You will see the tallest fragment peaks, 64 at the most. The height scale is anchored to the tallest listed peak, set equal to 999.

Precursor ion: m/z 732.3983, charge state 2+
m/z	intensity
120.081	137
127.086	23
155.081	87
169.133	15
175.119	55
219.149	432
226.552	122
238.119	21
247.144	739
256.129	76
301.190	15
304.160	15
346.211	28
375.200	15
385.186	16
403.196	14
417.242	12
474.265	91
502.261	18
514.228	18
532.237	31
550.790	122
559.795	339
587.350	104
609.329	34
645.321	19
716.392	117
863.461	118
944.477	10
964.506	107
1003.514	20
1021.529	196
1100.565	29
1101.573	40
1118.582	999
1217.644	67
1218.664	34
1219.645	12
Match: VFVPGTFELGLER
ID confidence: 99%
Also possible: nothing close
Modified residues: none; Molecular formula: C69H106N16O19; Monoisotopic mass: 1462.7820 Da; Error: +0.0 ppm; Intensity explained: 93%; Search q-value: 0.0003; Organism: Fervidobacterium changbaicum; Order not shown by the fragments: V1-F2
Peak annotations: 175.12 y1 | 304.16 y2 | 417.24 y3 | 474.27 y4 | 587.35 y5 | 716.39 y6 | 863.46 y7 | 964.51 y8 | 1021.53 y9 | 1118.58 y10 | 559.80 y10^2 | 1217.64 y11 | 609.33 y11^2 | 247.14 b2 | 346.21 b3 | 1003.51 y9-H2O | 502.26 y9-H2O^2 | 1100.57 y10-H2O | 550.79 y10-H2O^2 | 219.15 a2 | 127.09 internal PG-CO | 155.08 internal PG | 238.12 internal PGT-H2O | 256.13 internal PGT | 403.20 internal PGTF | 532.24 internal PGTFE | 645.32 internal PGTFEL | 120.08 imm. F

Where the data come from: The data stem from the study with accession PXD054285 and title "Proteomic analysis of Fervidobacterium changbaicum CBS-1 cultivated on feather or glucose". Species of origin: Fervidobacterium changbaicum. Conditions of this sample: strain: CBS-1; genome: CP026721. Proteins were proteolysed with trypsin. Spectrometer: Orbitrap Exploris 480.